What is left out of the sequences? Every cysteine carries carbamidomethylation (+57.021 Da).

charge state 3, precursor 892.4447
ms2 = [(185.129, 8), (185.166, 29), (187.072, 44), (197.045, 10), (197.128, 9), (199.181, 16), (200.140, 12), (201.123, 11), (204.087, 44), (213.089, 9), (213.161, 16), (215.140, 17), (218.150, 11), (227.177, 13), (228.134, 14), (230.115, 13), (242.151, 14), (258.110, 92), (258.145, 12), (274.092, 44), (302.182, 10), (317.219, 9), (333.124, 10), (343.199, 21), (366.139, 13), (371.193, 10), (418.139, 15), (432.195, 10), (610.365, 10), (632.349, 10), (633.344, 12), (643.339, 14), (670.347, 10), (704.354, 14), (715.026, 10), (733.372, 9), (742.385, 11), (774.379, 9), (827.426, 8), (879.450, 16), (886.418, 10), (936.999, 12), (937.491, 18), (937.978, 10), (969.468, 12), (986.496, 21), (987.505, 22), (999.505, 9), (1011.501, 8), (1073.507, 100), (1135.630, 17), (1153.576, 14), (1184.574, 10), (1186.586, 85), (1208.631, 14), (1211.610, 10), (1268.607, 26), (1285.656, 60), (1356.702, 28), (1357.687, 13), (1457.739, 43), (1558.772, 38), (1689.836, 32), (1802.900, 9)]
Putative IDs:
#1 GEAICTAVALMTTAVISTCDHGVVAK - 0.99
Modified residues: only the fixed ones
Formula: C112H191N31O38S3
Theoretical neutral mass: 2674.3128 Da
Intensity explained: 62%
Observed mass: 2674.312 Da
Order taken from the database: G1-E2, C5-V8, T18-D20, H21-V23, A25-K26
Explained peaks:
- int. AI, 185.129
- int. VI-28, 185.166
- b2, 187.072
- y2-18, 200.140
- y2-17, 201.123
- int. VI, 213.161
- y2, 218.150
- a3, 230.115
- int. AVA, 242.151
- b3, 258.110
- y3, 317.219
- int. CTA, 333.124
- a4, 343.199
- b4, 371.193
- int. CTAV, 432.195
- y6, 610.365
- y12^2+, 643.339
- y13-17^2+, 670.347
- y18^2+, 937.491
- b10, 986.496
- b10 isotope, 987.505
- y10, 1073.507
- y11, 1186.586
- y12, 1285.656
- y13, 1356.702
- y14, 1457.739
- y15, 1558.772
- b17, 1689.836
- y17, 1802.900

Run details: The biological source of the sample is Danio rerio. Recorded for this sample: material: regenerating mandible tissue. Digestion protease: trypsin. Instrument | Q Exactive HF. Peaks come from MaxQuant's processed lists, in which most multiply charged fragments are given as 1+.